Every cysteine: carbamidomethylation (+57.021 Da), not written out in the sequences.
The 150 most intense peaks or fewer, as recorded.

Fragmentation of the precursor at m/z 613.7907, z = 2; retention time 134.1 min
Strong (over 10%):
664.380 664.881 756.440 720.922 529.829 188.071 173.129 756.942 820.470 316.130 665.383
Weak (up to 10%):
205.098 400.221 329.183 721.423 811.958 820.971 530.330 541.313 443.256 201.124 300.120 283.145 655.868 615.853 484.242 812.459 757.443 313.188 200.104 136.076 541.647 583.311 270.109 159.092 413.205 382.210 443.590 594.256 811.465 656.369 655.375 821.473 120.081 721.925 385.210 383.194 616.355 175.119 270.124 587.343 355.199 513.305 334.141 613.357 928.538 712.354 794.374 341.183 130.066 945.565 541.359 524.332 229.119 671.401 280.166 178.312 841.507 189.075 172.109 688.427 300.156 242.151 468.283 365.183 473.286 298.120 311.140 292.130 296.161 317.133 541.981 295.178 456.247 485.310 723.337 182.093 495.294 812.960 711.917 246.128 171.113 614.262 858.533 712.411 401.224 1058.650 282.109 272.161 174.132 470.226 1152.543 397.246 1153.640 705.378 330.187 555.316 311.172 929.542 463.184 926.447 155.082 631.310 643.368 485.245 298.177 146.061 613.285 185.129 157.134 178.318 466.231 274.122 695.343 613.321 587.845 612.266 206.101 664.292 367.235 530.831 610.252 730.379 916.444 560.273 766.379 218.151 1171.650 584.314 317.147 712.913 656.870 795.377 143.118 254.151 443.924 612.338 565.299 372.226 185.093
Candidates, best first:
#1 FYPSDIAVEW, 0.90
Elemental formula: C60H79N11O17; Theoretical neutral mass: 1225.5655 Da; Bond coverage: 6 of 9; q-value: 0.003; Measured neutral mass: 1225.567 Da; Specificity: one end was not made by the enzyme
Identified fragments: y1 (205.098) | y2 (334.141) | y8 (916.444) | b2 (311.140) | b5 (610.252) | b6 (723.337) | b7 (794.374) | y2-H2O (316.130) | a2 (283.145) | a6 (695.343) | a7 (766.379) | imm F (120.081) | imm Y (136.076) | imm W (159.092) | y1 isotope (206.101) | y2-H2O isotope (317.133) | b7 isotope (795.377)

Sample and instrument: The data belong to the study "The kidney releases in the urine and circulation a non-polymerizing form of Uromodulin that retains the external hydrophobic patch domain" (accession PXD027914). The sample was taken from Homo sapiens. Recorded for this sample: method: Orbitrap Fusion Lumos, chymotrypsin digest, EThcD. Protein cleavage by chymotrypsin. Fragmentation by HCD.